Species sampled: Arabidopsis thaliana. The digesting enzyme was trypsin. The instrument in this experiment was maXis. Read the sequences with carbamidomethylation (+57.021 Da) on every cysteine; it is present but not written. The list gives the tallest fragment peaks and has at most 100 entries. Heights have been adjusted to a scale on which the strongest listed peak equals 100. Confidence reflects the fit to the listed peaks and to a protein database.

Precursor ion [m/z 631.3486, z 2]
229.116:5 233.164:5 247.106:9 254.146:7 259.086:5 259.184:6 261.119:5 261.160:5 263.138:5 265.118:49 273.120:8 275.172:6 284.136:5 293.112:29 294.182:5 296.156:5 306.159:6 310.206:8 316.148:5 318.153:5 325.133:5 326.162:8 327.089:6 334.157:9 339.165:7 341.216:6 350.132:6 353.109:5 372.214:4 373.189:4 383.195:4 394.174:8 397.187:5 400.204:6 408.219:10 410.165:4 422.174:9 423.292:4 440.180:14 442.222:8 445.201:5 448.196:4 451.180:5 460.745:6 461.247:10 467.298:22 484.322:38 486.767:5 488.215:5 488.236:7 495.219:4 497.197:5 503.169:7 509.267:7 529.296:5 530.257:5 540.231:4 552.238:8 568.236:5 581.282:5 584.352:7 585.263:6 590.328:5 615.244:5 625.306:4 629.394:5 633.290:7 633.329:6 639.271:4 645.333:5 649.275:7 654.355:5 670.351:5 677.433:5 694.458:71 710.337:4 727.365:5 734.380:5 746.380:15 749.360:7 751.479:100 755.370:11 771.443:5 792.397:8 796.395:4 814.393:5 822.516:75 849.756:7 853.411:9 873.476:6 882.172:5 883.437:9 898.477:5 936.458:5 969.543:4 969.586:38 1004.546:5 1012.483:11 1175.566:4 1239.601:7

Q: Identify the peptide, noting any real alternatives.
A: EYFAGPLPLVR
Estimated confidence: 0.99

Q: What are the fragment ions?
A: [(265.118, "a2"), (293.112, "b2"), (422.174, "b3-H2O"), (423.292, "internal-LPLV"), (440.180, "b3"), (467.298, "y4-NH3"), (484.322, "y4"), (568.236, "b5"), (677.433, "y6-NH3"), (694.458, "y6"), (751.479, "y7"), (822.516, "y8"), (969.586, "y9")]

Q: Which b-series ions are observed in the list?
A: b2, b3 and b5.

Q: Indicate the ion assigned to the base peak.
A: Identity of m/z 751.479: y7 - the last 7 residues (GPLPLVR), charge 1+.

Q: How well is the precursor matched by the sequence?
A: Error -3.2 ppm vs. calculated m/z 631.3506.

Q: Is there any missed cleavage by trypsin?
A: No, none.